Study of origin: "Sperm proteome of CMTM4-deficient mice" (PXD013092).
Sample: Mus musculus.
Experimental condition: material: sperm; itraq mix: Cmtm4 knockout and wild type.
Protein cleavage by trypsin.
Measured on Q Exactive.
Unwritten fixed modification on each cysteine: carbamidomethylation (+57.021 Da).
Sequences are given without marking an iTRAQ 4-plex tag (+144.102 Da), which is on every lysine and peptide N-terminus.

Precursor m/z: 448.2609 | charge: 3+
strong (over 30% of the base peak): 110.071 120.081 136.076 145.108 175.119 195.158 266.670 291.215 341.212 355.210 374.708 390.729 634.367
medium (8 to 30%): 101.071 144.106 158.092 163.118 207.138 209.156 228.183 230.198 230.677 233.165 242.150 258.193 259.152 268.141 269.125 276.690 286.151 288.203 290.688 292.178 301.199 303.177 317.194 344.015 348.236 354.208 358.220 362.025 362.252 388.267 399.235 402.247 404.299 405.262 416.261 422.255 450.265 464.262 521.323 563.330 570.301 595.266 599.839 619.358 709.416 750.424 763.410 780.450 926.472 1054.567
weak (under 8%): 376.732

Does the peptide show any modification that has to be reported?
No reportable modification.

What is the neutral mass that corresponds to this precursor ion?
Applying (m/z − 1.00728) × 3 yields 1341.761 Da.

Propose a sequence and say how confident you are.
KYEAFLQR
ID confidence: high, 99%
Runners-up: none close

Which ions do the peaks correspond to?
175.119 y1+, 303.177 y2+, 416.261 y3+, 563.330 y4+, 634.367 y5+, 763.410 y6+, 926.472 y7+, 209.156 b1++, 290.688 b2++, 709.416 b3+, 355.210 b3++, 780.450 b4+, 390.729 b4++, 464.262 b5++, 158.092 y1-NH3+, 286.151 y2-NH3+, 399.235 y3-NH3+, 101.071 imm Q, 120.081 imm F, 136.076 imm Y, 145.108 cleaved tag

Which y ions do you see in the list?
y1, y2, y3, y4, y5, y6 and y7.

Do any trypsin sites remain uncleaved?
The chain stayed uncut after K1, which makes 1.

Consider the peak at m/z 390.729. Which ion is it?
Ion: b4++. m/z: 390.729. Corresponds to the first 4 residues (KYEA), charge 2+.

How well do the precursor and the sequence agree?
theoretical_mz=448.2622; error=-3.0 ppm.